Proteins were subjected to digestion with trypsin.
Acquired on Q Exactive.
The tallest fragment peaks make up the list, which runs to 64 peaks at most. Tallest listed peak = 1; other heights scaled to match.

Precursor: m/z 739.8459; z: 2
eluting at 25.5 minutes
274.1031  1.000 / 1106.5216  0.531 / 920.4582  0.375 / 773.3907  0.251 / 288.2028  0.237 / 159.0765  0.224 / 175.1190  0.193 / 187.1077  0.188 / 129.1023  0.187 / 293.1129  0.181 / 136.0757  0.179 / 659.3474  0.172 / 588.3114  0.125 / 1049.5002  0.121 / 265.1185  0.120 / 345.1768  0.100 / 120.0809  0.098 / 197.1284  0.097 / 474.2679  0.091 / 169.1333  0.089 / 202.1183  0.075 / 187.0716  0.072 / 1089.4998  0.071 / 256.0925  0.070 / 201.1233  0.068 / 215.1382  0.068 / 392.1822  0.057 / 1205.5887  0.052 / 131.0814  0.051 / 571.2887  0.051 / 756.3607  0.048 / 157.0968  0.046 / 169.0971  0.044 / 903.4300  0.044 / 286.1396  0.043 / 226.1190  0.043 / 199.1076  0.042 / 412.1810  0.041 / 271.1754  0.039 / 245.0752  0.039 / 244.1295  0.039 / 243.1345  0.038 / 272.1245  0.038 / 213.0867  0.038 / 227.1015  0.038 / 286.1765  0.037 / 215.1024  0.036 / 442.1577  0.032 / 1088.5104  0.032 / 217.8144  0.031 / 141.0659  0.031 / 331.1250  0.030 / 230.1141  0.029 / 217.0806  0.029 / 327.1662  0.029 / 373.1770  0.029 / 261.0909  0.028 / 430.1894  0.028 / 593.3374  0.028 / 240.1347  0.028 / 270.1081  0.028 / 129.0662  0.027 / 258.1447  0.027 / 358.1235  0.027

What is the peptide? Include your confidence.
TGDVGEFNANGEIR (very high, 99%)

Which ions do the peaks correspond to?
120.08: imm F
129.10: internal VG-28
131.08: a2
141.07: b2-18
157.10: internal VG
159.08: b2
175.12: y1
187.07: internal GE
187.11: internal DV-28
215.10: internal DV
215.14: internal EI-28
243.13: internal EI
256.09: b3-18
271.18: y2-17
272.12: internal GDV
274.10: b3
286.14: internal VGE
288.20: y2
412.18: b5-18
430.19: b5
474.27: y4
571.29: y5-17
588.31: y5
659.35: y6
756.36: y7-17
773.39: y7
903.43: y8-17
920.46: y8
1049.50: y9
1088.51: y10-18
1089.50: y10-17
1106.52: y10
1205.59: y11

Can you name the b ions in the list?
b2, b3 and b5.